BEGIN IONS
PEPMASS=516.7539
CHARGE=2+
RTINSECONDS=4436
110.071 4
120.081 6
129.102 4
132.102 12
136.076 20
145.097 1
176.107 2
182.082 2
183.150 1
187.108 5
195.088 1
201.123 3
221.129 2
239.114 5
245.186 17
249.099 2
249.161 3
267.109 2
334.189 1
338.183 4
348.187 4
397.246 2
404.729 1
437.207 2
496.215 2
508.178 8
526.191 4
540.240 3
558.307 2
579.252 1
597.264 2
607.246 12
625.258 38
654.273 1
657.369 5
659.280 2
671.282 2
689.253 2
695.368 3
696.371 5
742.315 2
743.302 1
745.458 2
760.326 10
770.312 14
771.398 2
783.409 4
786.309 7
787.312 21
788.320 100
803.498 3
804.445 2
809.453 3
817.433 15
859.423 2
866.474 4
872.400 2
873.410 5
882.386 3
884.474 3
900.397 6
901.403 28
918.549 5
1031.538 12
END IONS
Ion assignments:
110.071 → imm H
132.102 → y1
136.076 → imm Y
195.088 → internal-HG
239.114 → a2
245.186 → y2
249.099 → b2-H2O
267.109 → b2
508.178 → b5-H2O
526.191 → b5
597.264 → a6
607.246 → b6-H2O
625.258 → b6
760.326 → a7
770.312 → b7-H2O
788.320 → b7
873.410 → a8
901.403 → b8
Call: EHGSDVYLL [99%]
Formula: C46H69N11O16 | Precursor mass error: +0.8 ppm | Bond coverage: 5 of 8 | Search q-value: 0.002 | Protein match: General transcription factor II-I repeat domain-containing protein 1 (GTF2IRD1, Q9UHL9) | Protein's organism: Homo sapiens | Precursor neutral mass: 1031.493 Da | Residues the ladder does not order: E1-H2, G3-D5
Likely interfering peptide: THVDSMDLI, 2+, precursor 515.75. Ions: b3 338.183, b5 540.240, b6 671.282, b7 786.309

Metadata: Species of origin: Homo sapiens. Sample conditions: material: primary tumor tissue (colon); clinical group: colorectal adenocarcinoma; extract: HLA class I peptides (W6/32 immunoprecipitation). Enzyme: none (no digestion step). Acquired on Orbitrap Ascend.